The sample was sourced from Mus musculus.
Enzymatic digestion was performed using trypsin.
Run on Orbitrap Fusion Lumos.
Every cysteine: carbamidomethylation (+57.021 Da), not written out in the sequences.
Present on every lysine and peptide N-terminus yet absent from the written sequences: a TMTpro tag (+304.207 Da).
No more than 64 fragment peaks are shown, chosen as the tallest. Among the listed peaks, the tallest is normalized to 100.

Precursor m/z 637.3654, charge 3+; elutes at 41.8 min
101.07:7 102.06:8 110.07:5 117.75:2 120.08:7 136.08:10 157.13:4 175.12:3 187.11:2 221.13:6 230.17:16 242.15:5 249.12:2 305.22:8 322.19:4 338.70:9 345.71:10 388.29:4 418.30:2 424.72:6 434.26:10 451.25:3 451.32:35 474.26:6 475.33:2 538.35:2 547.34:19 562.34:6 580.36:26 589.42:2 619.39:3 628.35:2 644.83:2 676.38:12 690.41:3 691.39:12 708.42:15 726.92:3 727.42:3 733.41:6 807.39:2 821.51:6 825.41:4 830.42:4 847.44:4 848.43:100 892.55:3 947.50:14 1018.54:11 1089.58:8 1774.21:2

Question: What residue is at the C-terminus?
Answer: K = lysine.

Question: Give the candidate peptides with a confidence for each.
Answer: ELEGDVAALQEK (99%)

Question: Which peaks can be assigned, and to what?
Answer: b5 (848.43), y1 (451.32), y2 (580.36), b2 (547.34), y3 (708.42), b6 (947.50), b3 (676.38), y3-NH3 (691.39), b7 (1018.54), b1 (434.26), y3-H2O++ (345.71), b8 (1089.58), imm E (102.06), intact tag (305.22), imm Q (101.07), y4 (821.51), b4 (733.41), internal-LQ (242.15), b5-H2O (830.42), y3-H2O (690.41), y5 (892.55)

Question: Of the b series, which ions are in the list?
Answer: b1, b2, b3, b4, b5, b6, b7 and b8.

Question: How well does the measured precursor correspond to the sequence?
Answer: The error is +4.7 ppm, given a calculated m/z of 637.3624.

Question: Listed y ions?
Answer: y1, y2, y3, y4 and y5.